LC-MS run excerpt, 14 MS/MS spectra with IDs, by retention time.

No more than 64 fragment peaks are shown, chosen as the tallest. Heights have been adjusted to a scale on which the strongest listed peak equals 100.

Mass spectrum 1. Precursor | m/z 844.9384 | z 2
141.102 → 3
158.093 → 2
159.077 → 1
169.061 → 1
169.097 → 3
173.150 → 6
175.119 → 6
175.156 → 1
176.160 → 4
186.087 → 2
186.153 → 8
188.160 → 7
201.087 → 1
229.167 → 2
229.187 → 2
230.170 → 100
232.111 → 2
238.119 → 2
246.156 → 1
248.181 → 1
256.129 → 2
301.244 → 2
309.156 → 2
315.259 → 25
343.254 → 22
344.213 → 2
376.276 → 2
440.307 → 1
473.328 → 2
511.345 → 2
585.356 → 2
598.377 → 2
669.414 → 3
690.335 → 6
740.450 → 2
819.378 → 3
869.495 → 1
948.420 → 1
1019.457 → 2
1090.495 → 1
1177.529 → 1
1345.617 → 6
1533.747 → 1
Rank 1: (+229.16)-LPASAAEEGQC(+57.02)VAR selected as M+1 [99%]
Mods: a TMT 6/10/11-plex tag on the N-terminus and carbamidomethylation on C11
Assignments:
whole tag 230.170
a1 315.259
b1 343.254
y6 690.335
y13 1345.617
y1 175.119
y7 819.378
b5 669.414
y1-NH3 158.093
int PAS-H2O 238.119
b4 598.377
b6 740.450
y9 1019.457
int PAS 256.129
b3 511.345
y11 1177.529
b7 869.495
b2 440.307
y2 246.156
y8 948.420
y10 1090.495

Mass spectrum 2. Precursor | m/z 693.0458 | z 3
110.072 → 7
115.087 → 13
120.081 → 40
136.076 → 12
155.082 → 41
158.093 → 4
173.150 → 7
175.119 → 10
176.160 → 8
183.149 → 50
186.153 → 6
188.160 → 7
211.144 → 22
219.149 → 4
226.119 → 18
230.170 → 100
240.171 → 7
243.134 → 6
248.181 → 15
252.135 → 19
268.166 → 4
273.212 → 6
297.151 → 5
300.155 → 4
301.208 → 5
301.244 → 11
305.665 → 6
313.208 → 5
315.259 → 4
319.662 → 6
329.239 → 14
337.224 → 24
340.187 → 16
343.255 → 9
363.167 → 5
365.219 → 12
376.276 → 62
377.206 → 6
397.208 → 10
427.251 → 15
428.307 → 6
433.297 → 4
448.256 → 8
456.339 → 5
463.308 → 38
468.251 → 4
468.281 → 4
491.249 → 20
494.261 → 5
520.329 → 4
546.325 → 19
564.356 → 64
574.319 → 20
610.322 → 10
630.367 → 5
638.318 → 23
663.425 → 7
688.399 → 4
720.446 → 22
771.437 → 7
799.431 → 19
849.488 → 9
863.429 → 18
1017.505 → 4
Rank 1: (+229.16)-M(+15.99)NFPQPGPLEGVTSK(+229.16) selected as M+1 [99%]
Mods: a TMT 6/10/11-plex tag on the N-terminus, oxidation on M1 and a TMT 6/10/11-plex tag on K15
Assignments:
whole tag 230.170
y3 564.356
y1 376.276
imm. F 120.081
y2 463.308
b3 638.318
y5 720.446
b2 491.249
b3-CH4SO 574.319
b5-CH4SO 799.431
int PGP 252.135
b5 863.429
int PLE 340.187
b2-CH4SO 427.251
int PGPL 365.219
int GPLE 397.208
a3 610.322
y6 849.488
y4 663.425
b1 377.206
int PGPLE 494.261
int GPL 268.166
b7 1017.505
int LEG 300.155

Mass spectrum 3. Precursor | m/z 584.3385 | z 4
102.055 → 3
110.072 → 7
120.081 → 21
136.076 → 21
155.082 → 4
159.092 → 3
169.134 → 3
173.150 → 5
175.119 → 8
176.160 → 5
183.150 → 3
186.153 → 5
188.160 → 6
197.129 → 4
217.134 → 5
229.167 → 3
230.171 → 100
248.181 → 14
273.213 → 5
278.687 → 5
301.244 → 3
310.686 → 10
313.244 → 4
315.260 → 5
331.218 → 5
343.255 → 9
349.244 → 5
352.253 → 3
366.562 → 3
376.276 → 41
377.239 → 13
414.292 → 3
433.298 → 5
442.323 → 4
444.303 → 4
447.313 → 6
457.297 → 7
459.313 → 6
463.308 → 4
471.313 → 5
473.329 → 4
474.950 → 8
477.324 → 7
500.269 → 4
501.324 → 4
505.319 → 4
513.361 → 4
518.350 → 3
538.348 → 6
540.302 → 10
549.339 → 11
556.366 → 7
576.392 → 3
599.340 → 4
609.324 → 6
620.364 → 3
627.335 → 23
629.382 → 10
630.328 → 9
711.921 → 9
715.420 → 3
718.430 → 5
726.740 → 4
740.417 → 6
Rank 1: (+229.16)-FYSITAPLDK(+229.16)PASSK(+229.16) plus a sodium ion in place of a proton (+21.982 Da), site not determined [90%]
Assignments:
whole tag 230.171
y1 376.276
b3 627.335
imm. F 120.081
imm. Y 136.076
b1 377.239
b2 540.302
y9++ 711.921
y9+++ 474.950
y6++ 538.348
b3-H2O 609.324
b4 740.417
y5 718.430
a1 349.244
a3 599.340
y2 463.308

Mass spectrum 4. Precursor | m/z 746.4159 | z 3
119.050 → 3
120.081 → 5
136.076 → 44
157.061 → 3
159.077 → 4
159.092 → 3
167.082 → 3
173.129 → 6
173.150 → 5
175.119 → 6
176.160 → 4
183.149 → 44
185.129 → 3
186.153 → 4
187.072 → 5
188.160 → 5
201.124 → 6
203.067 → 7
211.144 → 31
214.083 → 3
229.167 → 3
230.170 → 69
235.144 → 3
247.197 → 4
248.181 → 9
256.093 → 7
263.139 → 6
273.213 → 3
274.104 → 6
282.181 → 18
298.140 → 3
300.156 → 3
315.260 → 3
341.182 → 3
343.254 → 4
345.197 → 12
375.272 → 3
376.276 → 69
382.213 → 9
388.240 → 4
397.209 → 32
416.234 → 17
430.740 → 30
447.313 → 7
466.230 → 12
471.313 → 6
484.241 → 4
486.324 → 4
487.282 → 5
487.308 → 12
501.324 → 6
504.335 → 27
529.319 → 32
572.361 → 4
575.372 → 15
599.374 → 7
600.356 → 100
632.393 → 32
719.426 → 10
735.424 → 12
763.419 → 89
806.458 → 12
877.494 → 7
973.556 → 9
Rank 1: (+229.16)-DALAYPLADSLASSGAQK(+229.16) selected as M+1 [99%]
Mods: a TMT 6/10/11-plex tag on the N-terminus and a TMT 6/10/11-plex tag on K18
Assignments:
b4 600.356
b5 763.419
whole tag 230.170
y1 376.276
int PL-CO 183.149
imm. Y 136.076
b3 529.319
y4 632.393
int PLAD 397.209
int PL 211.144
y7-NH3++ 430.740
y2 504.335
int PLA 282.181
b2 416.234
y3 575.372
y2-NH3 487.308
y6 806.458
b1 345.197
a5 735.424
y5 719.426
b7 973.556
int DS 203.067
int ADS-H2O 256.093
y7 877.494
int SL-CO 173.129
int ADS 274.104
int SL 201.124
a3 501.324
y8-NH3++ 487.282
int AD 187.072
a2 388.240
y2-H2O 486.324
int PLADS 484.241
a4 572.361
int AS 159.077
int AL 185.129
int LAD 300.156

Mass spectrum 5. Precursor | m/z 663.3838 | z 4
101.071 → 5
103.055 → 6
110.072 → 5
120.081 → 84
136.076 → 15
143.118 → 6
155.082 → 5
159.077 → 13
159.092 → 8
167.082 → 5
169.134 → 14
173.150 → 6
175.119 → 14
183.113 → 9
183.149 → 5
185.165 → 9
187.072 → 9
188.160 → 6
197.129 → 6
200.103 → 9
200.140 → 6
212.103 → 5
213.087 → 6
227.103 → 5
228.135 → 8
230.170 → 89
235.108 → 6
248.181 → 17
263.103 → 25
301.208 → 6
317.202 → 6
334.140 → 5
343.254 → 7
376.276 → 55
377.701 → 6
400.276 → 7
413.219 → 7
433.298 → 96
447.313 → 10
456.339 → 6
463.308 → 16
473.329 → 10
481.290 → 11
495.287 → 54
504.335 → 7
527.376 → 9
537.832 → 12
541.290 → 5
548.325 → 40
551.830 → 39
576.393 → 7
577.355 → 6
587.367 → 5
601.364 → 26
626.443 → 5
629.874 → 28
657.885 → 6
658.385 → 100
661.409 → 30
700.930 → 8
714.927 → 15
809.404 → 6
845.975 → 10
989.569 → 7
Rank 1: (+229.16)-K(+229.16)ESGEIVGGIFDAQVLDGK(+229.16) selected as M+1 [99%]
Mods: a TMT 6/10/11-plex tag on the N-terminus, a TMT 6/10/11-plex tag on K1 and a TMT 6/10/11-plex tag on K19
Assignments:
b9++ 658.385
y2 433.298
whole tag 230.170
imm. F 120.081
y1 376.276
b5++ 495.287
y3 548.325
b6++ 551.830
y4 661.409
b8++ 629.874
b7++ 601.364
int FD 263.103
b10++ 714.927
int GE-CO 159.077
b12++ 845.975
int GE 187.072
int AQ 200.103
int QV 228.135
b5 989.569
int QV-CO 200.140
int FD-CO 235.108
imm. Q 101.071
int FDA 334.140

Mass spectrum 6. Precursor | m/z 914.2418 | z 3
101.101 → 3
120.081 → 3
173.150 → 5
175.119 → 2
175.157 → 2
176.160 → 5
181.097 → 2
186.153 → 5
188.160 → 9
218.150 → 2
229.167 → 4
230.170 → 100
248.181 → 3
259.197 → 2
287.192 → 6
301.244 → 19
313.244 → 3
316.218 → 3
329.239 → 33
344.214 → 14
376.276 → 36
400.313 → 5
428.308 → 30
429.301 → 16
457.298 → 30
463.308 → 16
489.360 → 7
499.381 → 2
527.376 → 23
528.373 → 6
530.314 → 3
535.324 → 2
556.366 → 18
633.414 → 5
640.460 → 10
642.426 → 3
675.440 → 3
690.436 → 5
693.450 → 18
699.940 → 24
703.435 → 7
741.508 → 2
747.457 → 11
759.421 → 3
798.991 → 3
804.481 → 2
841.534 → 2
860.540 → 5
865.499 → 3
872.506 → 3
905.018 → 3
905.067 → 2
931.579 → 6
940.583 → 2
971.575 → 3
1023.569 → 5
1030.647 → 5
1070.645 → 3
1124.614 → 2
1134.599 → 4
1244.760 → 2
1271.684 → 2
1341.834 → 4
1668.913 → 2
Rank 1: (+229.16)-VVVITQGK(+229.16)DPTIVALGGGISK(+229.16) selected as M+1 [99%]
Mods: a TMT 6/10/11-plex tag on the N-terminus, a TMT 6/10/11-plex tag on K8 and a TMT 6/10/11-plex tag on K21
Assignments:
whole tag 230.170
y1 376.276
b1 329.239
b2 428.308
b9++ 699.940
b3 527.376
a1 301.244
y2 463.308
y6 747.457
b4 640.460
y8 931.579
a2 400.313
y7 860.540
y5 690.436
y9 1030.647
y4 633.414
y12 1341.834
b11++ 798.991
b8++ 642.426
int GK(+229.16)D 530.314
b13++ 905.067
a3 499.381
b14++ 940.583
b5 741.508

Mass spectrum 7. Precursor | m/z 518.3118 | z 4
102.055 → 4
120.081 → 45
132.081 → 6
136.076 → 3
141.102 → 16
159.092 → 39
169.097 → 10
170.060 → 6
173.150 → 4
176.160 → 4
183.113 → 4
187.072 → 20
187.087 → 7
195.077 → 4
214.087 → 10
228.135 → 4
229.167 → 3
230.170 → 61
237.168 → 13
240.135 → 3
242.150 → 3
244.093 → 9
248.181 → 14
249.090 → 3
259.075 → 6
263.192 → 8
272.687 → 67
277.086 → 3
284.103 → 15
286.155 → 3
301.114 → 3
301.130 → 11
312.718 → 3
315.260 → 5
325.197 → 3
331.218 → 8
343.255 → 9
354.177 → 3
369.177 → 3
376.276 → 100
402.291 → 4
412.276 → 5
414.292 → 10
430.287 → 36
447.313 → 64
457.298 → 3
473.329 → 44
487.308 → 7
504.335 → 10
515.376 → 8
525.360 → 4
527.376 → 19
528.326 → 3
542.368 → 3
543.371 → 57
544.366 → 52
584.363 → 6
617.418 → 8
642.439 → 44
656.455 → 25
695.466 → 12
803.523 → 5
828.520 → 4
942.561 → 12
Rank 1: (+229.16)-TVIVWNLAGGEGVPAK(+229.16) selected as M+1 [99%]
Mods: a TMT 6/10/11-plex tag on the N-terminus and a TMT 6/10/11-plex tag on K16
Assignments:
y1 376.276
y3++ 272.687
y2 447.313
whole tag 230.170
b3 543.371
y3 544.366
b4 642.439
imm. W 159.092
b2 430.287
int GE 187.072
int PA-CO 141.102
b6 942.561
int WN 301.130
int PA 169.097
int GGE 244.093
b1 331.218
a3 515.376
b2-H2O 412.276
int NL 228.135
b3-H2O 525.360
imm. E 102.055
a2 402.291
b5 828.520
int GGEG 301.114
int LAG 242.150
int VW 286.155

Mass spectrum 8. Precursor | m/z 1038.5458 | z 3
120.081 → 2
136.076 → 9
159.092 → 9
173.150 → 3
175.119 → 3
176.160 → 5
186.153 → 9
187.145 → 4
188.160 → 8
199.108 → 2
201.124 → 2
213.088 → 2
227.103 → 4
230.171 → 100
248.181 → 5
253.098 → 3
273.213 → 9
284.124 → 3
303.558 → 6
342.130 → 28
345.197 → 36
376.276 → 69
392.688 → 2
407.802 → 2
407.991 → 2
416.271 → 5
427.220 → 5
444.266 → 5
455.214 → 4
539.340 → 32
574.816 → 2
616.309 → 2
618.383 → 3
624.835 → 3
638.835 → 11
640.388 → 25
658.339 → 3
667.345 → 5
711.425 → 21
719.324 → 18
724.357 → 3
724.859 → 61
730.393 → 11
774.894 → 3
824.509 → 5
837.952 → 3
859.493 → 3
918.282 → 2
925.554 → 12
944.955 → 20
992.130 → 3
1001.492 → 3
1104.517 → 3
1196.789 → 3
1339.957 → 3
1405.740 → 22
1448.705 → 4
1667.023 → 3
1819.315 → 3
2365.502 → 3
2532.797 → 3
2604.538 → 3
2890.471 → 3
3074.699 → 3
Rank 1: (+229.16)-DVC(+57.02)DK(+229.16)AEGDVPEDLWTLATYK(+229.16) selected as M+1 [99%]
Mods: a TMT 6/10/11-plex tag on the N-terminus, carbamidomethylation on C3, a TMT 6/10/11-plex tag on K5 and a TMT 6/10/11-plex tag on K21
Assignments:
whole tag 230.171
y1 376.276
b9++ 724.859
b1 345.197
y2 539.340
int PED 342.130
y3 640.388
y4 711.425
b13++ 944.955
b4 719.324
y6 925.554
b7++ 638.835
imm. W 159.092
imm. Y 136.076
a2 416.271
y5 824.509
b8++ 667.345
b2 444.266
int PEDL 455.214
int PE 227.103
b9 1448.705
b8-H2O++ 658.339
b14++ 1001.492
int PE-CO 199.108

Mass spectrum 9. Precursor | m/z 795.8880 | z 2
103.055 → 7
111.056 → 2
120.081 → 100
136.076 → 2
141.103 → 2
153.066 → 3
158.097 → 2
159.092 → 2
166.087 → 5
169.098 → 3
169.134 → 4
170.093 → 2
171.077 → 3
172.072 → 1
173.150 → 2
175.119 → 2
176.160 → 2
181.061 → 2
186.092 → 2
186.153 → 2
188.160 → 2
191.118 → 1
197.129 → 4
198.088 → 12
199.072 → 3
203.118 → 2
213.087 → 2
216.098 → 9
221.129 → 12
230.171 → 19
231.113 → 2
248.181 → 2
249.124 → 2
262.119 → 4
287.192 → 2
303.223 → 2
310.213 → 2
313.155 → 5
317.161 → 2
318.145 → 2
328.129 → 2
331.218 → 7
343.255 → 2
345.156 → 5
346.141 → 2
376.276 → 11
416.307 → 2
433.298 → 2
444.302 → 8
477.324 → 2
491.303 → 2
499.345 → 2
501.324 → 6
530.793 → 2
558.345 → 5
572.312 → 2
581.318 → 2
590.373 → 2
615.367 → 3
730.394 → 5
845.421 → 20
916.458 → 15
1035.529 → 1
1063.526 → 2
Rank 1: (+229.16)-TIGGGDDAFNTFF [99%]
Mods: a TMT 6/10/11-plex tag on the N-terminus
Termini: one end was not made by the enzyme
Assignments:
imm. F 120.081
b7 845.421
whole tag 230.171
b8 916.458
int NT-H2O 198.088
int TF-CO 221.129
int NT 216.098
b2 444.302
b1 331.218
b3 501.324
b6 730.394
y2 313.155
b4 558.345
y1 166.087
int FN 262.119
b5 615.367
a1 303.223
a2 416.307
b9 1063.526
int TF 249.124
int TF-H2O 231.113
a9 1035.529
int GGG 172.072

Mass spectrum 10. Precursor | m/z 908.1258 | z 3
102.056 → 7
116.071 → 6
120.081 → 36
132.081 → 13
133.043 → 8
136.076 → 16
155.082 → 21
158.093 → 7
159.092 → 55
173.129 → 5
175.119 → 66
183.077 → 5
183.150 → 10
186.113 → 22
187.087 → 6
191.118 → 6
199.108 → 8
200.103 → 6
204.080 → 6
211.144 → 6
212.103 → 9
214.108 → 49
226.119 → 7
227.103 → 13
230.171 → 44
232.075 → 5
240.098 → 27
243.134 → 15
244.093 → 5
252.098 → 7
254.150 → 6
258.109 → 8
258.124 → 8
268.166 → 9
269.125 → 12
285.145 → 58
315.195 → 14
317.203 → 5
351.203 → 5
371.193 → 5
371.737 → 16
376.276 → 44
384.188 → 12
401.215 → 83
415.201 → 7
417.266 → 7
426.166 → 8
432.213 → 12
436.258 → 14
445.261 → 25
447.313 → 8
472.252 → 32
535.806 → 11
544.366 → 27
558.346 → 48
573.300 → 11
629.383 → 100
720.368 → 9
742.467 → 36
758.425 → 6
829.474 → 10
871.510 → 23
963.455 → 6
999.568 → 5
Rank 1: (+229.16)-SGALALEQAC(+57.02)AWATVQDFTAPER selected as M+1 [99%]
Mods: a TMT 6/10/11-plex tag on the N-terminus and carbamidomethylation on C10
Assignments:
b5 629.383
y3 401.215
y1 175.119
imm. W 159.092
b4 558.346
whole tag 230.171
b6 742.467
imm. F 120.081
y4 472.252
int EQ-H2O 240.098
b3 445.261
b7 871.510
int LE 243.134
int PE 227.103
y3-NH3 384.188
y5 573.300
y6 720.368
int EQ 258.109
int PE-CO 199.108
int AW 258.124
imm. C(cam) 133.043
imm. E 102.056
y1-NH3 158.093
a3 417.266
y8 963.455
int AC(+57.02)-CO 204.080
int QA 200.103
int AC(+57.02) 232.075
b1 317.203
b8 999.568
int QD 244.093
int LEQ 371.193

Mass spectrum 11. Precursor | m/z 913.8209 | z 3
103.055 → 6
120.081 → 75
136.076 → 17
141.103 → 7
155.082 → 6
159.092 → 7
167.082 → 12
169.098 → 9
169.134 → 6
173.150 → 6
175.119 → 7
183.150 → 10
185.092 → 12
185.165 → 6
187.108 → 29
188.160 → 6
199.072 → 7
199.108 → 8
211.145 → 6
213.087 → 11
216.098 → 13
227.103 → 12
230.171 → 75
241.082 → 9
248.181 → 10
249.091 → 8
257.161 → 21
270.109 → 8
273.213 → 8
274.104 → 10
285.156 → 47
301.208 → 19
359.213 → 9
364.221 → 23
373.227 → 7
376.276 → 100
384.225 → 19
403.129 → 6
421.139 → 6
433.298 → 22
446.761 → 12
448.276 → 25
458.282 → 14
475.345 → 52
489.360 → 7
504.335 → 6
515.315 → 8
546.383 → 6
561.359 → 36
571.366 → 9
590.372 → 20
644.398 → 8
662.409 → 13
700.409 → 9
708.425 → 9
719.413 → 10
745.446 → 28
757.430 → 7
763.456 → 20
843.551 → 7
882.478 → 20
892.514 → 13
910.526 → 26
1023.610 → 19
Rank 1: (+229.16)-AFLTTFLVSQM(+15.99)TGDVYEDVK(+229.16) selected as M+1 [85%]
Mods: a TMT 6/10/11-plex tag on the N-terminus, oxidation on M11 and a TMT 6/10/11-plex tag on K20
Assignments:
y1 376.276
whole tag 230.171
imm. F 120.081
y2 475.345
b3 561.359
int VS 187.108
b5-H2O 745.446
b6 910.526
b2 448.276
b5 763.456
y3 590.372
y5 882.478
b1 301.208
b7 1023.610
imm. Y 136.076
b6-H2O 892.514
int SQ 216.098
b4 662.409
y4 719.413
int TGD 274.104
int VS-H2O 169.098
a1 273.213
b4-H2O 644.398
int M(+15.99)T 249.091
int M(+15.99)TGD 421.139

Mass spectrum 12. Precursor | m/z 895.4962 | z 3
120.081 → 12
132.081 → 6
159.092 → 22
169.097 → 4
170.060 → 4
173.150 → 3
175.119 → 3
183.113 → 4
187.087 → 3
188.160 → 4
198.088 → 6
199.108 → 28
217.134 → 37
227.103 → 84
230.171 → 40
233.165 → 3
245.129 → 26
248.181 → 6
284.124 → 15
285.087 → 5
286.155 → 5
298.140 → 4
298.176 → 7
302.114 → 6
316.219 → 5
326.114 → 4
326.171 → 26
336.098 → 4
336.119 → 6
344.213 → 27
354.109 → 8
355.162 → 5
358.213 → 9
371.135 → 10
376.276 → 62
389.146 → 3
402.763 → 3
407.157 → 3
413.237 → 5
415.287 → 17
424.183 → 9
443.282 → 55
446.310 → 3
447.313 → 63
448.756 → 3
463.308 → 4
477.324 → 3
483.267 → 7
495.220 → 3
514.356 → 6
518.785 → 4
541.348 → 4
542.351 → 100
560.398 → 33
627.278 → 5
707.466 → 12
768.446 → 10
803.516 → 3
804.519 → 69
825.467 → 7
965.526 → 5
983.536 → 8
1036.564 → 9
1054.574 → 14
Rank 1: (+229.16)-NVVPEGASAPEVWDSIPFLAK(+229.16) [99%]
Mods: a TMT 6/10/11-plex tag on the N-terminus and a TMT 6/10/11-plex tag on K21
Termini: one end was not made by the enzyme
Assignments:
b3 542.351
int PE 227.103
y5 804.519
y2 447.313
y1 376.276
b2 443.282
whole tag 230.171
int PF-CO 217.134
y3 560.398
int PE-CO 199.108
b1 344.213
int VPE 326.171
int PF 245.129
imm. W 159.092
a2 415.287
int PEG 284.124
b9 1054.574
imm. F 120.081
y4 707.466
b5 768.446
int WDS-H2O 371.135
int IPF 358.213
b9-H2O 1036.564
b8 983.536
int SIP 298.176
b6 825.467
int WD 302.114
a3 514.356
b8-H2O 965.526
int PEVWD 627.278
int VW 286.155
int PEGA 355.162
a1 316.219
int AP 169.097
int APE 298.140
y5++ 402.763
int WDS 389.146

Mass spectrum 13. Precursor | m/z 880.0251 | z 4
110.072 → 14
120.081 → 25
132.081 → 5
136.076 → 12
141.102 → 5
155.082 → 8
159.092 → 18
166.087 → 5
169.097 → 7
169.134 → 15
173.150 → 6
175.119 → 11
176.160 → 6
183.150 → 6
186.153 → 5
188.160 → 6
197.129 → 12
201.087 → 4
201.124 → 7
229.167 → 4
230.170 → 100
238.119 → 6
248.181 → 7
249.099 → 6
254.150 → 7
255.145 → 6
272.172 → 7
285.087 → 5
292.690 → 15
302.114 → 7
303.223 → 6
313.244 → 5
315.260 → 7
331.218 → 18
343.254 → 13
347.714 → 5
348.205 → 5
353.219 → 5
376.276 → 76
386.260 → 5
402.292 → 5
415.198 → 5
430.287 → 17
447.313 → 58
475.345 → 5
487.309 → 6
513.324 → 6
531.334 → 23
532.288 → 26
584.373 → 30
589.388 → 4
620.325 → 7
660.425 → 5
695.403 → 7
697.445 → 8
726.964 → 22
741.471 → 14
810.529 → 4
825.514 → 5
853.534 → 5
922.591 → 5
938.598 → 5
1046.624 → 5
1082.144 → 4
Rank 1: (+229.16)-TVTPLPASVK(+229.16)PGVVTGEALWDLLQHAK(+229.16) selected as M+2 [99%]
Mods: a TMT 6/10/11-plex tag on the N-terminus, a TMT 6/10/11-plex tag on K10 and a TMT 6/10/11-plex tag on K27
Assignments:
whole tag 230.170
y1 376.276
y2 447.313
y3 584.373
b3 531.334
b10++ 726.964
imm. W 159.092
b1 331.218
b2 430.287
y3++ 292.690
imm. H 110.072
b5 741.471
int PG 155.082
int PGV 254.150
int WD 302.114
y4-NH3 695.403
int PA 169.097
int VT 201.124
a1 303.223
b3-H2O 513.324
y6 938.598
b17++ 1046.624
y5 825.514
int PA-CO 141.102
a2 402.292
b13++ 853.534
int PGVV 353.219
int LWD 415.198
y4-NH3++ 348.205
b18++ 1082.144
int EA 201.087

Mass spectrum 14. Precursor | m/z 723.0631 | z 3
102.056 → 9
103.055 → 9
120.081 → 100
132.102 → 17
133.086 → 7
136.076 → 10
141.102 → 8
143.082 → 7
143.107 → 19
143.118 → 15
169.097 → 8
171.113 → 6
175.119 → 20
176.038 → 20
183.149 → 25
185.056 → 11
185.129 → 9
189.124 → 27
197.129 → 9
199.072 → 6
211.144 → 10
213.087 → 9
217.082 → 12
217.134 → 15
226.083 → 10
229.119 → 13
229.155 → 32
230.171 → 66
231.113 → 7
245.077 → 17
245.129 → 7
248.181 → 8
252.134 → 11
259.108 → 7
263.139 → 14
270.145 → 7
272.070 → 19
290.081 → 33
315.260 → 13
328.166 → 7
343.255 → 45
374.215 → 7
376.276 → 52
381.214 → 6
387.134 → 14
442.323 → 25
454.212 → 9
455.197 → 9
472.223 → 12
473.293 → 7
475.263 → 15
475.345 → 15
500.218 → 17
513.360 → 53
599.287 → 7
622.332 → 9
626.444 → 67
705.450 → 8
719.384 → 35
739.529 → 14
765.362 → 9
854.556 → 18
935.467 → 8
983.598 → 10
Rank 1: (+229.16)-LVALLDEFSETPFTAQR selected as M+1 [99%]
Mods: a TMT 6/10/11-plex tag on the N-terminus
Assignments:
imm. F 120.081
b4 626.444
whole tag 230.171
b3 513.360
b1 343.255
y6 719.384
b2 442.323
y1 175.119
b6 854.556
y4 475.263
b5 739.529
a1 315.260
b7 983.598
imm. E 102.056
y5 622.332
y3 374.215

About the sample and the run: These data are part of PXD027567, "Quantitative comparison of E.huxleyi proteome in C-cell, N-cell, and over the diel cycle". Organism of origin: Emiliania huxleyi. Digest: trypsin. Instrument and fragmentation method: Q Exactive HF, HCD.